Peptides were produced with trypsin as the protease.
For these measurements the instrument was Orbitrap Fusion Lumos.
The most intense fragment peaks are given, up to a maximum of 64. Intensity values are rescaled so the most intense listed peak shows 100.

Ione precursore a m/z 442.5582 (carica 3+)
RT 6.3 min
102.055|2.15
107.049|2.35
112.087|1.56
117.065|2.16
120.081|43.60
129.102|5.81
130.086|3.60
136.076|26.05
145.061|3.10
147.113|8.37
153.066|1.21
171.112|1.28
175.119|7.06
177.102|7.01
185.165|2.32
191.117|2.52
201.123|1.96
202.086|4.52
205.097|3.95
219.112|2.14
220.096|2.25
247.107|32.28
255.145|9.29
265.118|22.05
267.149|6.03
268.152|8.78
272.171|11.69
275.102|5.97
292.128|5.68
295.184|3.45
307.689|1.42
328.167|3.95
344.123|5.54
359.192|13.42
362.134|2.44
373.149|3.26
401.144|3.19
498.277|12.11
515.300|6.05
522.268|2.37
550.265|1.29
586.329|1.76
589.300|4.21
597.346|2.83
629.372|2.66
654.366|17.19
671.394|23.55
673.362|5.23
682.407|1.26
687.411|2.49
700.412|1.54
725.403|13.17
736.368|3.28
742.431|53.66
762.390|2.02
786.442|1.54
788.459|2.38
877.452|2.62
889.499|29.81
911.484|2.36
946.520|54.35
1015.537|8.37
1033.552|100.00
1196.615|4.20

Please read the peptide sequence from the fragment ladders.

Precursor neutral mass is 1324.653 Da (m/z 442.5582, charge state 3+).

Take water plus a proton (19.018) as the start and read the y series from the C-terminus:
y1 175.119: +156.101 = R
y2 272.171: +97.052 = P
y4 515.300: +243.129 = a gap that could be D + K, or R + S
y? 671.394: +156.094 = a gap that could be R, or G + V
y? 742.431: +71.037 = A
y? 889.499: +147.068 = F
y? 946.520: +57.021 = G
y? 1033.552: +87.032 = S
y? 1196.615: +163.063 = Y
Gap between the last y ion and the whole peptide (MH+): 129.05 = E

Together the steps give EYSGFA(156.094 Da)(243.129 Da)PR, with each open stretch written as its mass.

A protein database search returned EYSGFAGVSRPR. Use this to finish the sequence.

- GV: calculated 156.090, observed 156.094
- SR: calculated 243.133, observed 243.129
The peptide's calculated mass is 1324.652 Da.

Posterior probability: 0.99
Assignments:
- 102.055: a1
- 112.087: imm R-NH3
- 117.065: internal-SG-CO
- 120.081: imm F
- 136.076: imm Y
- 145.061: internal-SG
- 175.119: y1
- 177.102: internal-GF-CO
- 191.117: internal-FA-CO
- 205.097: internal-GF
- 219.112: internal-FA
- 255.145: y2-NH3
- 265.118: a2
- 272.171: y2
- 275.102: b2-H2O
- 292.128: internal-SGF
- 307.689: y5²⁺
- 362.134: b3-H2O
- 498.277: y4-NH3
- 515.300: y4
- 597.346: y5-NH3
- 654.366: y6-NH3
- 671.394: y6
- 725.403: y7-NH3
- 742.431: y7
- 889.499: y8
- 946.520: y9
- 1015.537: y10-H2O
- 1033.552: y10
- 1196.615: y11